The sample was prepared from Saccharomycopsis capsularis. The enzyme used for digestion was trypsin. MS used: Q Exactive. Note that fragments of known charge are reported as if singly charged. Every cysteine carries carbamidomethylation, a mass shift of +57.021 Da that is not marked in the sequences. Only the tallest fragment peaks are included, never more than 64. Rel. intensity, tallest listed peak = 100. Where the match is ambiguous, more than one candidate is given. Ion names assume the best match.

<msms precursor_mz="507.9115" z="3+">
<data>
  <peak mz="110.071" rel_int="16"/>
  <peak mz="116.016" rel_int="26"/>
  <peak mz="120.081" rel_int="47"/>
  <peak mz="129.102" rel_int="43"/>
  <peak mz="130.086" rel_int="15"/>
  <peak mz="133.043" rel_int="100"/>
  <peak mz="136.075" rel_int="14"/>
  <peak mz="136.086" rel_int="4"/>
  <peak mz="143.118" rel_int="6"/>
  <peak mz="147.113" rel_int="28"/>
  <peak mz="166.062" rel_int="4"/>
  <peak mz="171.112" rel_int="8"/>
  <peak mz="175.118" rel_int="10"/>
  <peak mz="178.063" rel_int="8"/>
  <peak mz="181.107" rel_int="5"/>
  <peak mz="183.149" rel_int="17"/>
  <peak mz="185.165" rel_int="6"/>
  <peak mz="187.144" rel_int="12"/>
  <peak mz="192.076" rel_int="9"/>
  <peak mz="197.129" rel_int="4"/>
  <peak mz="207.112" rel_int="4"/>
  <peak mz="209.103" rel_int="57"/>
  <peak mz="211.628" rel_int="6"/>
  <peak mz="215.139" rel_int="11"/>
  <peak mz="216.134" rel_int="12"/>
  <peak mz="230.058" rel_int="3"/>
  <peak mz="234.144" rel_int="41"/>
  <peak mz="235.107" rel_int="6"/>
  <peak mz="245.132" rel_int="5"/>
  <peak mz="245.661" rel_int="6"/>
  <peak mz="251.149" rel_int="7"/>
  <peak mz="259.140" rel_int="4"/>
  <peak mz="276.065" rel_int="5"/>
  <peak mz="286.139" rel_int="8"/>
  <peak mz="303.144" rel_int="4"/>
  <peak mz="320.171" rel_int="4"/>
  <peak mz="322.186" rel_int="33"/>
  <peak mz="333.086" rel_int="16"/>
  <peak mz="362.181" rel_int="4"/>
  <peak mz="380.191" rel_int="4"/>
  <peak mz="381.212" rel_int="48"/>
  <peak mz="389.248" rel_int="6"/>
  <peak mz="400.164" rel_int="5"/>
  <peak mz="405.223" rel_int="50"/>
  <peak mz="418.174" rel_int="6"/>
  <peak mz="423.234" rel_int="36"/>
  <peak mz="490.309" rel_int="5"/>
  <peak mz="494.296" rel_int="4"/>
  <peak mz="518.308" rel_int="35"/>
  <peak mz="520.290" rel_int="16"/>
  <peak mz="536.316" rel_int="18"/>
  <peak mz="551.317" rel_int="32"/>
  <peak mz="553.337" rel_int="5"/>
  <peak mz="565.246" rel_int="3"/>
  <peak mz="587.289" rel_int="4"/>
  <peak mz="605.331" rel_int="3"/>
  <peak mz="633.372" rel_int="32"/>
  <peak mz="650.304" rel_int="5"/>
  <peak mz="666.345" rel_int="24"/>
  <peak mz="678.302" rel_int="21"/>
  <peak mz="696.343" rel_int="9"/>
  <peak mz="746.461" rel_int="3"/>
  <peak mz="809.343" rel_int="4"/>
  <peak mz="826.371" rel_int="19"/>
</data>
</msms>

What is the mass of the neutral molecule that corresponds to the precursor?
In daltons, 1520.713, from (m/z − 1.00728) × 3.

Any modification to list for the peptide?
No, none to report.

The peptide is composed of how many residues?
13 residues.

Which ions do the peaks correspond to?
| m/z | ion |
|---|---|
| 147.113 | y1 +K |
| 234.144 | y2 +S |
| 381.212 | y3 +F |
| 494.296 | y4 +I |
| 551.317 | y5 +G |
| 666.345 | y6 +D |
| 826.371 | y7 +C |
| 209.103 | b2 +AH |
| 322.186 | b3 +L |
| 423.234 | b4 +T |
| 536.316 | b5 +I |
| 696.343 | b6 +C |
| 129.102 | y1-H2O |
| 130.086 | y1-NH3 |
| 216.134 | y2-H2O |
| 809.343 | y7-NH3 |
| 405.223 | b4-H2O |
| 518.308 | b5-H2O |
| 181.107 | a2 |
| 143.118 | int(GI-CO) |
| 171.112 | int(GI) |
| 187.144 | int(LT-CO) |
| 197.129 | int(LT-H2O) |
| 207.112 | int(FS-CO) |
| 215.139 | int(LT) |
| 235.107 | int(FS) |
| 251.149 | int(HL) |
| 276.065 | int(CD) |
| 286.139 | int(DGI) |
| 333.086 | int(CDG) |
| 110.071 | imm(H) |
| 120.081 | imm(F) |
| 133.043 | imm(C(cam)) |

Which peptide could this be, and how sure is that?
AHLTICCDGIFSK, probability 99%

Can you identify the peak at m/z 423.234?
The peak at m/z 423.234 is the ion b4, which here means the first 4 residues (AHLT), charge 1+.